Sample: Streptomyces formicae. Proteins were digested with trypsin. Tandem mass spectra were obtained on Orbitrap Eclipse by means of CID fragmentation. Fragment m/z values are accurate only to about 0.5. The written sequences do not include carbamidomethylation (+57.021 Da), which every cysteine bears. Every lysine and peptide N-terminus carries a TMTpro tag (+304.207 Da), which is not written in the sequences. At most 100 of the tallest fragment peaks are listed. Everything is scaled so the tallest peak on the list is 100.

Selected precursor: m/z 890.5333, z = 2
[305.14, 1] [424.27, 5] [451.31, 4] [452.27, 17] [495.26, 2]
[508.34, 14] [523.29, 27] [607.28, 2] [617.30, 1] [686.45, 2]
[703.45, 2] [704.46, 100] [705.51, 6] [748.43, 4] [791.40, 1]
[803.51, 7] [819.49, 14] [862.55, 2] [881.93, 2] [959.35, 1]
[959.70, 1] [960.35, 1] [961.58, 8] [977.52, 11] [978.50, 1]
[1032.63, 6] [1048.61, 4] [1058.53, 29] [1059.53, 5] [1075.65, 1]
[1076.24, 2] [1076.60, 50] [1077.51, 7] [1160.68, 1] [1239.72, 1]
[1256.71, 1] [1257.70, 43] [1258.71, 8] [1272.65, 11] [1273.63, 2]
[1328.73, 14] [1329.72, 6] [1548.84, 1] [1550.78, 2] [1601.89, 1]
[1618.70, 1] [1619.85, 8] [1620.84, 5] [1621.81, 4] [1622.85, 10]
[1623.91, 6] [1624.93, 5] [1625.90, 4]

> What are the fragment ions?
ion	m/z
a1	424.27
y1	451.31
b1	452.27
a2	495.26
y2	508.34
b2	523.29
y3	607.28
y4-H2O	686.45
y4	704.46
y4 13C	705.51
b4	748.43
y5	803.51
b5	819.49
y7	961.58
b7	977.52
b7 13C	978.50
y8	1032.63
a8	1048.61
b8-H2O	1058.53
b8	1076.60
b8 13C	1077.51
y10-H2O	1239.72
y10	1257.70
y10 13C	1258.71
b10	1272.65
b10 13C	1273.63
y11	1328.73
b11	1329.72

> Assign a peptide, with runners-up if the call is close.
- FAPQAASVPVGK: 99%

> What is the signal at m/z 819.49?
m/z 819.49 is due to b5, that is, the first 5 residues (FAPQA), charge 1+.

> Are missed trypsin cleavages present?
There are none.

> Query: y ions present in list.
y1, y2, y3, y4, y5, y7, y8, y10 and y11.

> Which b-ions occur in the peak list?
b1, b2, b4, b5, b7, b8, b10 and b11.